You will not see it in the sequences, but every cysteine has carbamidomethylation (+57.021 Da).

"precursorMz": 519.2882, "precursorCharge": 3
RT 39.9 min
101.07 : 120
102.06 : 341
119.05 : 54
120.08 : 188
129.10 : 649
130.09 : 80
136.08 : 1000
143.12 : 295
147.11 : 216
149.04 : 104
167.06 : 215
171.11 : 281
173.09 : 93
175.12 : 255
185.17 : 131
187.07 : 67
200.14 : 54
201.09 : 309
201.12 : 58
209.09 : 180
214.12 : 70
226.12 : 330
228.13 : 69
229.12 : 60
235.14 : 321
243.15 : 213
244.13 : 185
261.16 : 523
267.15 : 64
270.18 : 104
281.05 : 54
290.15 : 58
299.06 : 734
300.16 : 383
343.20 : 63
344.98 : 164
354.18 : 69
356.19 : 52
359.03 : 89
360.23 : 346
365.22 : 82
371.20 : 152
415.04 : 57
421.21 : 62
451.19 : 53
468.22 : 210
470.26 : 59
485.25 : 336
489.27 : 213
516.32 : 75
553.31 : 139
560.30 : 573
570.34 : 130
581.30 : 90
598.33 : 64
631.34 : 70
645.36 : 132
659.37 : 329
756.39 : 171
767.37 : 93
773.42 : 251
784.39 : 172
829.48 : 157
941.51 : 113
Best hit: NKQNIEGLVAEVNK (99%)
Precursor error: +4.0 ppm | Intensity explained: 49% | Bonds covered: 11 of 13 | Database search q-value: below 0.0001
Marked peaks: 147.11 y1 | 261.16 y2 | 360.23 y3 | 489.27 y4 | 560.30 y5 | 659.37 y6 | 829.48 y8 | 243.15 b2 | 485.25 b4 | 598.33 b5 | 784.39 b7 | 129.10 y1-H2O | 130.09 y1-NH3 | 244.13 y2-NH3 | 343.20 y3-NH3 | 226.12 b2-NH3 | 354.18 b3-NH3 | 468.22 b4-NH3 | 581.30 b5-NH3 | 767.37 b7-NH3 | 570.34 a5 | 270.18 internal-GLV | 300.16 internal-IEG | 356.19 internal-QNI | 101.07 imm Q | 102.06 imm E

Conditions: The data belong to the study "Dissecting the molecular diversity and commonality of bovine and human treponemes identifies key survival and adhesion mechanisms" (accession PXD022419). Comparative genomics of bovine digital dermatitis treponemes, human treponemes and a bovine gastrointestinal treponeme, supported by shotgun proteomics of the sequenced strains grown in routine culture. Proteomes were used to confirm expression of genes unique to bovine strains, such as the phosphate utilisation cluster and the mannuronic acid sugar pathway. Proteins were subjected to digestion with trypsin. Source instrument: Q Exactive.